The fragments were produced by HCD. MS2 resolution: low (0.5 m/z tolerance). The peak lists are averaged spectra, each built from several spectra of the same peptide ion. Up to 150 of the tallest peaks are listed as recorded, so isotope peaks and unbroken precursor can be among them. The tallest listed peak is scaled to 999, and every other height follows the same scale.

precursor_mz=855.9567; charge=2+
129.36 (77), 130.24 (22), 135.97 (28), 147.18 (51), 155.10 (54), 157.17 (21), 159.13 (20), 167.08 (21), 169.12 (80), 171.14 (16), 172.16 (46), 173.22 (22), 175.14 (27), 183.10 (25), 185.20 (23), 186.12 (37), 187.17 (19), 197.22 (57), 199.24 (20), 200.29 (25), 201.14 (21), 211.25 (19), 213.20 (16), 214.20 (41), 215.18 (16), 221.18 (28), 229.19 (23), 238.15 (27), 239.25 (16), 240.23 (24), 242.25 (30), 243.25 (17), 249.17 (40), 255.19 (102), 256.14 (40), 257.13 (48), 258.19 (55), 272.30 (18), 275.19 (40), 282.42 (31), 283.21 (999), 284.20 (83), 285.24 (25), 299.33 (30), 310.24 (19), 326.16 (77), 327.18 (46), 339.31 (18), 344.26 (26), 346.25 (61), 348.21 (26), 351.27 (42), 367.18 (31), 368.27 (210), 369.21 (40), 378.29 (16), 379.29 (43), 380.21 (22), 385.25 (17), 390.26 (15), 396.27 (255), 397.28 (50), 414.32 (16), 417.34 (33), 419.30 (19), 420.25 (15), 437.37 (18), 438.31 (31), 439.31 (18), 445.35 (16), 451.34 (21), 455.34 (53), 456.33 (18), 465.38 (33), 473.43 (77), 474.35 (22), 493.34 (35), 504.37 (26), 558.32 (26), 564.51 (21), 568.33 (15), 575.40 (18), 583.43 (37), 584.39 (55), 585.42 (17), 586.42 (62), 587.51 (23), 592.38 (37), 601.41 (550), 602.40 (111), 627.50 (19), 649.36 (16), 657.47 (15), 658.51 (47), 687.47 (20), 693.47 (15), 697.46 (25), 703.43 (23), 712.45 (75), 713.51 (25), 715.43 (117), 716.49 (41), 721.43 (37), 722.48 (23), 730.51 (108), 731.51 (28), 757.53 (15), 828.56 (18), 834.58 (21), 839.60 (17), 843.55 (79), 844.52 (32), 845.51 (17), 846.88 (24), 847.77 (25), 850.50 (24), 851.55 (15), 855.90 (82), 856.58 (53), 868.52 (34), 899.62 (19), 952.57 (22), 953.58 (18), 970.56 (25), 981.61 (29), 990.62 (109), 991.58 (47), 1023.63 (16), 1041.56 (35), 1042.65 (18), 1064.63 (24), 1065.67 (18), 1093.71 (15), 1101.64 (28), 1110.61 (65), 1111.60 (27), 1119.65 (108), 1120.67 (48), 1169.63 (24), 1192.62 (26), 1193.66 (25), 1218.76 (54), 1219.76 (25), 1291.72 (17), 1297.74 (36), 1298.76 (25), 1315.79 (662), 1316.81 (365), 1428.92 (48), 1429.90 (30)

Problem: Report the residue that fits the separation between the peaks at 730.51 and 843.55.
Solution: A residue mass of 113.08, that of leucine or isoleucine (L/I), matches the observed gap of 113.04.

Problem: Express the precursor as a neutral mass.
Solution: Using (m/z − 1.00728) × 2, the mass is 1709.899 Da.

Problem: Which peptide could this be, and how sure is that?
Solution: PGQLPVEFLEPSAAQK
Probability correct: 99%

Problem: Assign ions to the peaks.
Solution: 147.18 -> y1 | 155.10 -> b2 | 255.19 -> a3 | 258.19 -> y2-NH3 | 275.19 -> y2 | 283.21 -> b3 | 346.25 -> y3 | 368.27 -> a4 | 379.29 -> b4-NH3 | 396.27 -> b4 | 397.28 -> b4 iso1 | 417.34 -> y4 | 465.38 -> a5 | 493.34 -> b5 | 504.37 -> y5 | 564.51 -> a6 | 583.43 -> y6-H2O | 584.39 -> y6-NH3 | 585.42 -> y6-NH3 iso1 | 592.38 -> b6 | 601.41 -> y6 | 602.40 -> y6 iso1 | 703.43 -> b7-H2O | 712.45 -> y7-H2O | 721.43 -> b7 | 730.51 -> y7 | 731.51 -> y7 iso1 | 843.55 -> y8 | 844.52 -> y8 iso1 | 850.50 -> b8-H2O | 868.52 -> b8 | 981.61 -> b9 | 990.62 -> y9 | 991.58 -> y9 iso1 | 1101.64 -> y10-H2O | 1110.61 -> b10 | 1111.60 -> b10 iso1 | 1119.65 -> y10 | 1120.67 -> y10 iso1 | 1218.76 -> y11 | 1219.76 -> y11 iso1 | 1297.74 -> y12-H2O | 1315.79 -> y12 | 1316.81 -> y12 iso1 | 1428.92 -> y13 | 1429.90 -> y13 iso1

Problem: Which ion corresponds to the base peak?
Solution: m/z 283.21 is b3: the first 3 residues (PGQ), charge 1+.

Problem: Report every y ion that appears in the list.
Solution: y1, y2, y3, y4, y5, y6, y7, y8, y9, y10, y11, y12 and y13.